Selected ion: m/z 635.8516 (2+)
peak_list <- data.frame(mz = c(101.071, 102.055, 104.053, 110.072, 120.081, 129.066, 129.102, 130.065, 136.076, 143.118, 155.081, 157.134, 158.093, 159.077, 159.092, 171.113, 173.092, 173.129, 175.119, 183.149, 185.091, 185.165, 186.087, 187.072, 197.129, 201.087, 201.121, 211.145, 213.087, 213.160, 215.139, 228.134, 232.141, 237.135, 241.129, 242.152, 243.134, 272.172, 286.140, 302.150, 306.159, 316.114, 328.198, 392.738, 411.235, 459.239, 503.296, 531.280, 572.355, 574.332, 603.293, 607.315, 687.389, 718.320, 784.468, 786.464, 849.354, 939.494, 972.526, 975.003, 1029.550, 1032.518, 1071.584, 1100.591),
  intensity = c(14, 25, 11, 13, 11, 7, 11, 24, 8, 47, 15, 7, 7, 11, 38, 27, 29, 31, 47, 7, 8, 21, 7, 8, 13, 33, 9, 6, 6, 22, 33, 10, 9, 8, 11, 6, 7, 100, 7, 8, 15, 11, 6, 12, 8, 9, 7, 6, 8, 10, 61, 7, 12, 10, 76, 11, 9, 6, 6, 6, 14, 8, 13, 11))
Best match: GIAGGMPLAAVTGR (firm)
Mods: none
Elemental formula: C54H95N17O16S
Mass error: +1.8 ppm
Explained intensity: 28%
Bonds covered: 8 of 13
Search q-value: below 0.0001
Organism: Frankia alni
Neutral mass: 1269.689 Da
Stretches of unproven order: G1-I2, G5-M6, P7-L8, A10-T12
Fragment annotation:
y1 +R 175.119
y2 +G 232.141
y5 +AVT 503.296
y6 +A 574.332
y8 +PL 784.468
y8²⁺ 392.738
y10 +GM 972.526
y11 +G 1029.550
y12 +A 1100.591
b2 +GI 171.113
b3 +A 242.152
y1-NH3 158.093
a2 143.118
int. AGG 186.087
imm. M 104.053

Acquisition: The sample was sourced from Frankia alni ACN14a. Experimental condition: strain: ACN14a. The digest was prepared with trypsin. Run on Q Exactive.